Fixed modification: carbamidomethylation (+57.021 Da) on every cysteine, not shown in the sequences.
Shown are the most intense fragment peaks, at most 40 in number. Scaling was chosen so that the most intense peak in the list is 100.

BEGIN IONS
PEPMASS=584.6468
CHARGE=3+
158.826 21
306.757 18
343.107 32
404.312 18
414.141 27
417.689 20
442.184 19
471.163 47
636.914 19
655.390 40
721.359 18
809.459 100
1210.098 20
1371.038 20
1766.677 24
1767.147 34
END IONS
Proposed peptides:
1. CAQ(-nh3)AGLVFIGPPAQAIR, 40%
Neutral mass: 1750.919 Da
Fragment ions:
- y6, 655.390
- y8, 809.459
- b3, 343.107
- b4, 414.141
- b5, 471.163

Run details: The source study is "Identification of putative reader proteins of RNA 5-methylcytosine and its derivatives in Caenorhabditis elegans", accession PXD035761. Sample organism: Caenorhabditis elegans. Sample details: material: whole worm lysate, RNA bait pulldown; time: gravid adult; medium: NGM plates with E. coli HB101. Proteolytic enzyme: trypsin. Spectra from Q Exactive. Charge deconvolution was applied to those fragments whose charge was readable.